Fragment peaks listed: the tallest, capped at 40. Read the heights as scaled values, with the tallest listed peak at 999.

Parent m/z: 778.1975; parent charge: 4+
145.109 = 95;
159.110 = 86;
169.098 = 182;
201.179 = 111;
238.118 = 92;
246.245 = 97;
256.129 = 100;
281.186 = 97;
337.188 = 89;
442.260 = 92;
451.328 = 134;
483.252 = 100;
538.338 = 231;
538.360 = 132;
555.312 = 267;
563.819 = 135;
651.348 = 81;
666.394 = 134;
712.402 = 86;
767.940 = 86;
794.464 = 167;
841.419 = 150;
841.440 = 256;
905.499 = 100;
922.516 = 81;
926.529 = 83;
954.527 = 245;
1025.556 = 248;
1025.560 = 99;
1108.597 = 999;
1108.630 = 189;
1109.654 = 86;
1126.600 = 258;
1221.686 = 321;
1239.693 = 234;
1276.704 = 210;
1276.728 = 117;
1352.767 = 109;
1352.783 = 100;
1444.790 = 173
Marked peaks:
538.360 → y2 +SK[iTRAQ8plex]
794.464 → y4 +QQ
922.516 → y5 +Q
1108.630 → y7 +SV
1276.728 → y9 +PA
1444.790 → y11 +PA
712.402 → b4
841.440 → b5 +E
954.527 → b6 +L
1025.560 → b7 +A
1126.600 → b8 +T
563.819 → b8++
1239.693 → b9 +L
1352.783 → b10 +L
905.499 → y5-NH3
1108.597 → b8-H2O
1221.686 → b9-H2O
767.940 → b12-H2O++
926.529 → a6
169.098 → internal PA
238.118 → internal PAS-H2O
256.129 → internal PAS
337.188 → internal PAPA
483.252 → internal PASVQ
Ranking:
1. [iTRAQ8plex]-HAAQELATLLLSLPAPASVQQQSK[iTRAQ8plex], probability 99%
Theoretical neutral mass: 3108.7757 Da
Precursor mass error: -4.7 ppm
Cleavages seen: 13 of 23
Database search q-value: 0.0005
Organism: Mus musculus
Order not fixed by the main ion series: H1-Q4, L11-L13, P14-A15, P16-A17, S18-V19, S23-K24

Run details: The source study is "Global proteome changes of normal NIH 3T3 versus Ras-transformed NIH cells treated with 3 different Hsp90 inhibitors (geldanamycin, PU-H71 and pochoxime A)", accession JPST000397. The sample is from Mus musculus. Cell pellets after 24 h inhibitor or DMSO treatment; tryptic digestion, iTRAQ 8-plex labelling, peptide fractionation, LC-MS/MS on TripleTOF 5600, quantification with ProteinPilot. The sample: material: cultured fibroblast cells; time: 24 h treatment; medium: DMEM with 10% fetal bovine serum; mixed in run: normal NIH-3T3 and Ras-transformed NIH-3T3 cells treated with vehicle (DMSO), geldanamycin, PU-H71 or pochoxime A. Cleaved with trypsin. What were the spectra measured on? TripleTOF 5600.